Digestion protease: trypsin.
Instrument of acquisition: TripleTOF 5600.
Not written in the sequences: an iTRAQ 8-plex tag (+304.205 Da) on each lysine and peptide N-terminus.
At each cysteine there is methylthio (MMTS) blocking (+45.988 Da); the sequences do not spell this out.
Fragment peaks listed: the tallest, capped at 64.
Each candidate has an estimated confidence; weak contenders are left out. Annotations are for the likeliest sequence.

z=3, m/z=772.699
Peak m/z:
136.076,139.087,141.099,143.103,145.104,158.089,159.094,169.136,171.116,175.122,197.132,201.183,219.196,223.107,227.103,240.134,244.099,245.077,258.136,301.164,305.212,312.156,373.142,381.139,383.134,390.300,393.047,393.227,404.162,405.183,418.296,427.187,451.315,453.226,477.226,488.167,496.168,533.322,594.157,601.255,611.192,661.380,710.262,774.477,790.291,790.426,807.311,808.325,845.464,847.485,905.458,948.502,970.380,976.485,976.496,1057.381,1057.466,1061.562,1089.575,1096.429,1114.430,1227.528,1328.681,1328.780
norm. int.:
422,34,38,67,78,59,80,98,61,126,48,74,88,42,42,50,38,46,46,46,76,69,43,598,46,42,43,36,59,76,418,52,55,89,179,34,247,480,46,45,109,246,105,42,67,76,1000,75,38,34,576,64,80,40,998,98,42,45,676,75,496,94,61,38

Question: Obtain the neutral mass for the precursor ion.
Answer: With 1.00728 as the proton mass, (m/z − 1.00728) × 3 = 2315.075 Da.

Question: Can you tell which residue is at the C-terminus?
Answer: Arginine, R.

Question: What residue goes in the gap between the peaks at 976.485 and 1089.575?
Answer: Gap of 113.090 observed, consistent with residue mass 113.084 for leucine or isoleucine (L/I).

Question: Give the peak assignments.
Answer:
  807.311 y7
  1089.575 b7
  381.139 y3
  905.458 b5
  1114.430 y10
  533.322 b2
  136.076 imm. Y
  418.296 b1
  496.168 y4
  661.380 b3
  175.122 y1
  611.192 y5
  710.262 y6
  1227.528 y11
  970.380 y8
  305.212 whole tag
  790.426 b4
  1096.429 y10-H2O
  312.156 internal PVD
  790.291 y7-NH3
  948.502 a6
  1328.681 b10-H2O
  158.089 y1-NH3
  404.162 y7(2+)
  245.077 internal ED
  594.157 y5-NH3
  390.300 a1
  976.485 b6
  488.167 internal DQED

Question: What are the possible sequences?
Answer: LDQEDALLGSYPVDDGCR [99%]

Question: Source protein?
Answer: Tubulin-folding cofactor B (TBCB, Q99426), residues 67 to 84.

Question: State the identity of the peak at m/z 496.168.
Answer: The annotation at m/z 496.168 is y4, which stands for the last 4 residues (DGCR), charge 1+.

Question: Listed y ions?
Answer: y1, y3, y4, y5, y6, y7, y8, y10 and y11.